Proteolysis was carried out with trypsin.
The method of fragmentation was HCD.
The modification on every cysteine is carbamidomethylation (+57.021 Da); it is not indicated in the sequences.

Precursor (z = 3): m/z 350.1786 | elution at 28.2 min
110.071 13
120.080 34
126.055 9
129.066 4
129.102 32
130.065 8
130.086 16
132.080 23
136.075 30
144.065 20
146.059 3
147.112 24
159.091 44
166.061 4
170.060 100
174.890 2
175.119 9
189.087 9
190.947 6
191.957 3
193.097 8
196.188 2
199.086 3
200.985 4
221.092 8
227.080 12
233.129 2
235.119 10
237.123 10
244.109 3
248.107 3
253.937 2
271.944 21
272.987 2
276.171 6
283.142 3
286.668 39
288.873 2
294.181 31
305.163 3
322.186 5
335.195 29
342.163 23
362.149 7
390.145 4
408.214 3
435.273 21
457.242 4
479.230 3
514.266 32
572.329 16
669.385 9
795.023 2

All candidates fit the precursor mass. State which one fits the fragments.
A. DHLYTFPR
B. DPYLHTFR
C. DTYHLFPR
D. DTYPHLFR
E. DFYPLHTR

Choice D, DTYPHLFR. The counts of b and y ions that match are 1 for A, 2 for B, 3 for C, 7 for D and 2 for E.

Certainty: almost certain
Assignments: 110.07: immonium H; 120.08: immonium F; 136.08: immonium Y; 175.12: y1; 189.09: a2; 286.67: y4++; 305.16: y2-NH3; 322.19: y2; 335.20: y5++; 408.21: y6-NH3++; 435.27: y3; 572.33: y4; 669.39: y5